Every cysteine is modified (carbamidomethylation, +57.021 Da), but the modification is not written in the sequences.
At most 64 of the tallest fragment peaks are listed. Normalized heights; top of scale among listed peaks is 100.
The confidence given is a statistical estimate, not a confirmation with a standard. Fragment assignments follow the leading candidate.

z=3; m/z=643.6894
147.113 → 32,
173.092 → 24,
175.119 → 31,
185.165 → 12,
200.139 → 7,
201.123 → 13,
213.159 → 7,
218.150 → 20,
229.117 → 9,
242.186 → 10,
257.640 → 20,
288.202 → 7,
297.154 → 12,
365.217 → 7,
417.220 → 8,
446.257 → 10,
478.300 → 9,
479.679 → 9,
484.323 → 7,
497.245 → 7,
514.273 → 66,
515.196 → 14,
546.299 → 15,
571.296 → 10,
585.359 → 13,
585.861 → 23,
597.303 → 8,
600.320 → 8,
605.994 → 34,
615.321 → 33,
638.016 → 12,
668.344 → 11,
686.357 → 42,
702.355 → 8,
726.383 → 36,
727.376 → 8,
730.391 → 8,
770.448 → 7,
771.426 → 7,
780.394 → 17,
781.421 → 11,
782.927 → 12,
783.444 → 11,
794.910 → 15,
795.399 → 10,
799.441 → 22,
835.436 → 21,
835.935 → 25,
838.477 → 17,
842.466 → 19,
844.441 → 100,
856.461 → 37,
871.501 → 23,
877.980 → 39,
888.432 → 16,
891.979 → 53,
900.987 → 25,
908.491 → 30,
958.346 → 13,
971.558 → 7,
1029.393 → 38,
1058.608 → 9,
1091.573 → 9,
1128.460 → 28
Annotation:
y1 +K	147.113
y2 +A	218.150
y3 +F	365.217
y4 +I	478.300
y8++	446.257
y10++ +AE	546.299
y13++ +RPD	730.391
y14++ +E	794.910
y15++ +V	844.441
y16++ +K	908.491
y16+++	605.994
b2 +IK	242.186
b7	838.477
b13++	726.383
b14++ +I	782.927
b15++ +F	856.461
b16++ +A	891.979
y2-H2O	200.139
y2-NH3	201.123
y15-H2O++	835.436
y15-NH3++	835.935
parent-NH3+++	638.016
Top candidate: IKVERPDAEAARDIFAK, 99%
Matched intensity: 42%; Cleavages seen: 10 of 16; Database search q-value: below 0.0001; From protein: Proteasome-associated ATPase (arc, Q0RLU1); Residues: 426-442; Organism: Frankia alni; Measured neutral mass: 1928.046 Da; Residues the ladder does not order: R5-D7, A8-E9, A10-D13
Likely co-fragmented peptide: MDDSTHAAEAVIATPAGNR/3 at m/z 642.97, with y1 175.119, y4 417.220, y5 514.273, y6 615.321, y7 686.357, y8 799.441, b10 1029.393, b11 1128.460

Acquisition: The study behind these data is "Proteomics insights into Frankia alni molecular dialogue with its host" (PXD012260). The biological source of the sample is Frankia alni ACN14a. Proteomic profiling of the nitrogen-fixing actinobacterium Frankia alni ACN14a to define proteins involved in its molecular dialogue with its actinorhizal plant host. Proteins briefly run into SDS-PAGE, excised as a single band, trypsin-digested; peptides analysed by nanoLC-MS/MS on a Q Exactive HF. Conditions of this sample: strain: ACN14a. Protease for the digest: trypsin.